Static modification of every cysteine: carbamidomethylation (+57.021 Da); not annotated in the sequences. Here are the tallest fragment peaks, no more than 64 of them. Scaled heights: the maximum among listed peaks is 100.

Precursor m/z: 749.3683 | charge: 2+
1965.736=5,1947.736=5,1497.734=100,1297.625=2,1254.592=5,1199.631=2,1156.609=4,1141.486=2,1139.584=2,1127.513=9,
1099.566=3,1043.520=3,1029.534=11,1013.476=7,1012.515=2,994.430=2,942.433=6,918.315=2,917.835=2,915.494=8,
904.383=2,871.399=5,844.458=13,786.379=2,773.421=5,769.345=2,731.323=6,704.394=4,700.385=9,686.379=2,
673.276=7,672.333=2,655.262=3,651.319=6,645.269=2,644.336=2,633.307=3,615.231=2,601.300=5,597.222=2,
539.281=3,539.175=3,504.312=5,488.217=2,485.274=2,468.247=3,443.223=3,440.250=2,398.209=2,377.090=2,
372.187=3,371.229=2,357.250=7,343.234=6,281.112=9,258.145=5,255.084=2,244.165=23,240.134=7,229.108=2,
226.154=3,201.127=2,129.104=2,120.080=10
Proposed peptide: ISGLNAAS[+79.9663]AEFLPK
Reliability: 99%
Also possible: none in contention
Molecular formula: C64H105N16O23P; Error: -3.7 ppm; Bond coverage: 10 of 13; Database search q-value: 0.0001; Precursor neutral mass: 1496.722 Da; Residues whose order the peaks leave open: I1-S2, A9-E10, P13-K14
Fragment matches: 244.165 y2 +PK; 357.250 y3 +L; 504.312 y4 +F; 704.394 y6 +AE; 871.399 y7 +S[+79.9663]; 942.433 y8 +A; 1013.476 y9 +A; 1127.513 y10 +N; 1297.625 y12 +GL; 201.127 b2 +IS; 258.145 b3 +G; 371.229 b4 +L; 485.274 b5 +N; 994.430 b10; 1141.486 b11 +F; 1254.592 b12 +L; 226.154 y2-H2O; 686.379 y6-H2O; 773.421 y7-H3PO4; 844.458 y8-H3PO4; 915.494 y9-H3PO4; 1029.534 y10-H3PO4; 1199.631 y12-H3PO4; 240.134 b3-H2O; 468.247 b5-NH3; 539.281 b6-NH3; 1043.520 b11-H3PO4; 1156.609 b12-H3PO4; 343.234 a4; 700.385 precursor-H3PO4²⁺; 1497.734 precursor; 372.187 internal SGLN; 120.080 imm(F)

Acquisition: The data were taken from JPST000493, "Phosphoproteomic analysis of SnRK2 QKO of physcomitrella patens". Sample details: organism: Physcomitrella patens. Proteins were subjected to digestion with trypsin. Acquired on TripleTOF 5600.